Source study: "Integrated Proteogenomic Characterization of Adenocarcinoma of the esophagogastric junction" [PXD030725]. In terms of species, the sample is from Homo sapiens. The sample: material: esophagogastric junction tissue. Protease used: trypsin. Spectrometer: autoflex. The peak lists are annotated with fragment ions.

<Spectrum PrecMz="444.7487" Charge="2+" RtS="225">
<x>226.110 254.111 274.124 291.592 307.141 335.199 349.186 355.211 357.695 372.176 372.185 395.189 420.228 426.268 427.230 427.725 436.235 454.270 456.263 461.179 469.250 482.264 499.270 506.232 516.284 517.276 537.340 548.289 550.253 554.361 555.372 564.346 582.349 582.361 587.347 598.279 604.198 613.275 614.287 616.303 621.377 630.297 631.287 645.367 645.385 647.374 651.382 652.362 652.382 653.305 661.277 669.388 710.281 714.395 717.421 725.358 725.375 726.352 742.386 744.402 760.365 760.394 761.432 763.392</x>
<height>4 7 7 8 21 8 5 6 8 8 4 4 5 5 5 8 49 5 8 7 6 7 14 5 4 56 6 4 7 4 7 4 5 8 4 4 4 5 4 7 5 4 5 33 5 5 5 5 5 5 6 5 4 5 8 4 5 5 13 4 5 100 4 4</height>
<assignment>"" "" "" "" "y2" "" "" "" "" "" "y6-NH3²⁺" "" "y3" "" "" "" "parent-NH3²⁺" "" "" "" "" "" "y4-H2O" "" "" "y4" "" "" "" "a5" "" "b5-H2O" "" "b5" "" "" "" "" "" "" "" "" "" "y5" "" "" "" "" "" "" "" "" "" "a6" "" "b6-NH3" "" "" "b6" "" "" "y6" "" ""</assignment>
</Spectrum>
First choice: KDKPLC[+57.0215]K
Posterior probability: 99%
Molecular formula: C38H69N11O11S
Precursor error: -7.9 ppm
Intensity explained: 54%
Backbone bonds with an ion: 6 of 6
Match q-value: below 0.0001
Protein match: PDZ and LIM domain protein 5 (PDLIM5, Q96HC4)
Protein's organism: Homo sapiens
Neutral mass: 887.483 Da
Order not shown by the fragments: none